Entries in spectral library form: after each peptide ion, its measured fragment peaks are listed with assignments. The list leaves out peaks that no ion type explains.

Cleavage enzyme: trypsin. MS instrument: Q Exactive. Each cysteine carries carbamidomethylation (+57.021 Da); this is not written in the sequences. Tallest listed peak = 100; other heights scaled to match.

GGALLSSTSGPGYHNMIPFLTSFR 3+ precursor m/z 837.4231
1. 175.119	7 = y1
2. 183.113	5 = int LS-H2O
3. 186.088	67 = b3
4. 201.124	5 = int LS
5. 271.177	67 = a4
6. 299.171	59 = b4
7. 384.260	26 = a5
8. 409.220	7 = y3
9. 412.255	5 = b5
10. 510.268	8 = y4
11. 623.353	8 = y5
12. 770.418	4 = y6
13. 867.474	100 = y7
14. 980.558	7 = y8
15. 1111.594	4 = y9
16. 1225.640	16 = y10
17. 1362.704	25 = y11
Certainty: 99%

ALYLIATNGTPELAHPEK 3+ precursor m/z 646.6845
1. 136.076	100 = Y immonium
2. 147.113	22 = y1
3. 157.134	43 = a2
4. 173.092	8 = int AT
5. 185.129	41 = b2
6. 199.181	16 = int LI-CO
7. 215.139	7 = int EL-CO
8. 216.098	5 = int TN
9. 227.103	6 = int PE
10. 227.176	6 = int LI
11. 243.134	5 = int EL
12. 249.160	31 = int LY-CO
13. 273.119	5 = int TNG
14. 277.155	20 = int LY
15. 298.212	9 = int LIA
16. 348.192	34 = b3
17. 355.197	9 = y3-H2O
18. 373.208	37 = y3
19. 390.239	4 = int LYL
20. 461.276	9 = b4
21. 510.268	8 = y4
22. 548.283	12 = int PELAH
23. 581.305	5 = y5
24. 694.389	9 = y6
25. 823.430	5 = y7
26. 887.465	11 = b17-H2O++
27. 920.484	50 = y8
28. 1078.553	7 = y10
29. 1192.595	6 = y11
30. 1293.643	5 = y12
Certainty: 99%

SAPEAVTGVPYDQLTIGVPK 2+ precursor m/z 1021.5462
1. 147.113	4 = y1
2. 169.097	4 = int AP
3. 199.108	6 = int PE-CO
4. 215.139	4 = int LT
5. 227.103	59 = int PE
6. 238.119	4 = b3-H2O
7. 244.166	45 = y2
8. 258.145	4 = int VTG
9. 298.140	100 = int APE
10. 329.181	4 = int AVTG
11. 343.233	4 = y3
12. 367.161	18 = b4-H2O
13. 376.150	5 = int PYD
14. 397.208	41 = int PEAV
15. 400.255	19 = y4
16. 438.198	36 = b5-H2O
17. 456.208	18 = b5
18. 498.255	12 = int PEAVT
19. 504.209	12 = int PYDQ
20. 513.338	7 = y5
21. 537.267	24 = b6-H2O
22. 555.277	21 = b6
23. 614.388	5 = y6
24. 617.293	11 = int PYDQL
25. 695.334	10 = b8-H2O
26. 713.344	5 = b8
27. 794.403	6 = b9-H2O
28. 812.413	4 = b9
29. 855.530	4 = y8
30. 1230.674	97 = y11
31. 1329.736	4 = y12
32. 1386.764	20 = y13
33. 1487.805	17 = y14
34. 1488.816	22 = y14 M+1
Certainty: 99%

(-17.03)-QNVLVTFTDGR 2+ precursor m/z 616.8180
1. 86.097	100 = L/I immonium
2. 101.072	3 = Q immonium
3. 120.081	20 = F immonium
4. 175.119	4 = y1
5. 185.165	6 = int VL-CO
6. 189.087	16 = int TD-CO
7. 199.072	6 = int TD-H2O
8. 213.160	5 = int VL
9. 217.082	6 = int TD
10. 232.141	18 = y2
11. 297.156	21 = a3
12. 325.150	42 = b3
13. 410.240	6 = a4
14. 438.235	13 = b4
15. 448.217	4 = y4
16. 696.332	34 = y6
17. 795.399	15 = y7
Certainty: 98%

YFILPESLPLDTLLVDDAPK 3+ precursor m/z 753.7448
1. 183.149	29 = int LP-CO
2. 187.144	5 = int TL-CO
3. 199.108	8 = int PE-CO
4. 211.145	7 = int LP
5. 215.139	4 = int TL
6. 226.155	6 = y2-H2O
7. 227.103	20 = int PE
8. 244.166	66 = y2
9. 283.144	47 = a2
10. 296.124	18 = int PES-H2O
11. 311.139	100 = b2
12. 314.135	31 = int PES
13. 315.203	20 = y3
14. 326.171	32 = int PLD
15. 330.166	4 = int ESL
16. 424.223	45 = b3
17. 427.219	17 = int LPES
18. 430.230	21 = y4
19. 443.251	6 = int LDTL
20. 540.302	3 = int PLDTL
21. 545.258	24 = y5
22. 637.355	5 = int PESLPL
23. 644.325	39 = y6
24. 653.386	6 = int PLDTLL
25. 757.410	52 = y7
26. 850.436	6 = b7
27. 870.493	13 = y8
28. 963.519	5 = b8
29. 971.540	15 = y9
30. 1086.570	11 = y10
31. 1199.659	4 = y11
32. 1278.690	5 = y12-H2O
33. 1296.705	25 = y12
Certainty: 99%

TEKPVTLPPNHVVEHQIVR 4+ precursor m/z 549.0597
1. 175.119	100 = y1
2. 213.087	92 = b2-H2O
3. 231.098	24 = b2
4. 298.177	42 = int PVT
5. 341.182	47 = b3-H2O
6. 349.162	24 = int PNH
7. 448.230	24 = int PNHV
8. 515.330	83 = y4
9. 652.390	37 = y5
10. 656.361	47 = b6
11. 712.892	29 = y12++
12. 713.392	43 = y12++ M+1
13. 781.433	44 = y6
14. 880.500	38 = y7
15. 979.569	33 = y8
16. 1116.628	31 = y9
17. 1327.728	29 = y11
Certainty: 99%